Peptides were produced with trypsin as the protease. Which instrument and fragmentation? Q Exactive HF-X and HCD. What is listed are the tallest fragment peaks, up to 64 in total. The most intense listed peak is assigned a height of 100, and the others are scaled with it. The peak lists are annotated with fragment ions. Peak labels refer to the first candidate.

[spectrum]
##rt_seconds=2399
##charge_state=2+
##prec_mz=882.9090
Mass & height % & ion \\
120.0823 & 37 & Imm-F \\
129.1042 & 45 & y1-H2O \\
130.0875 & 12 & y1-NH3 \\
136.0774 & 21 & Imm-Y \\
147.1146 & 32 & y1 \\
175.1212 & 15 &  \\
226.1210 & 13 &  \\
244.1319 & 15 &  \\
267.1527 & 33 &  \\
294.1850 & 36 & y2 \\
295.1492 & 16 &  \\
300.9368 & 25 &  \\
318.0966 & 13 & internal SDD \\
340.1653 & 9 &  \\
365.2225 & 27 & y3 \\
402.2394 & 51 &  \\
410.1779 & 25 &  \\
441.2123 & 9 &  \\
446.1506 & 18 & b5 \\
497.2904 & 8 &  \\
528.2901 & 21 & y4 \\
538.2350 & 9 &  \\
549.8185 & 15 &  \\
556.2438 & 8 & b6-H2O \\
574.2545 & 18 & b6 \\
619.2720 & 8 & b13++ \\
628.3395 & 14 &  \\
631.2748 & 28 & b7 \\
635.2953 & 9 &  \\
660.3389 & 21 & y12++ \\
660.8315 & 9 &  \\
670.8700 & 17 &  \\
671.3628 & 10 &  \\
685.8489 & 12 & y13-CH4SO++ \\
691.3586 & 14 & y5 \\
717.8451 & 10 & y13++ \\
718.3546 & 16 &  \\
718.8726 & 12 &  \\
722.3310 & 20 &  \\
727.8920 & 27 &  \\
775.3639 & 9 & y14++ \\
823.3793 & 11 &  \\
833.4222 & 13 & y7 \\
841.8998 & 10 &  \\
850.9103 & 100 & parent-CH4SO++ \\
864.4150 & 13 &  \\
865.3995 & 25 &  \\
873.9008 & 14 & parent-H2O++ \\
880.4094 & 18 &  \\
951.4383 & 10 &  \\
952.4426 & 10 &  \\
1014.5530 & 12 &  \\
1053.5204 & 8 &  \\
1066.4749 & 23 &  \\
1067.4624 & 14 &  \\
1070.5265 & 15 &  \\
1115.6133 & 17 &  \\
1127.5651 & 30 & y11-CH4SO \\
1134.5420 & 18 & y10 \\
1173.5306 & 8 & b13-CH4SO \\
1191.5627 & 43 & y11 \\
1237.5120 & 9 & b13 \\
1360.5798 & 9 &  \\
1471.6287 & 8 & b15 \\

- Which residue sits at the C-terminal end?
  That is lysine (K).

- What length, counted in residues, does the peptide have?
  17 residues.

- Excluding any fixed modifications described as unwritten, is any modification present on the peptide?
  Modified: yes (oxidation on M10).

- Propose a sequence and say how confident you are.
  {"GASDDKGPGM(ox)AAYYAFK": "99%"}

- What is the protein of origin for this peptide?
  Acetylornithine deacetylase/Succinyl-diaminopimelate desuccinylase and related deacylases (C122C_1924, A0ABM9V0J4, Leuconostoc gasicomitatum), residues 117 to 133 (shared; other genes: 2).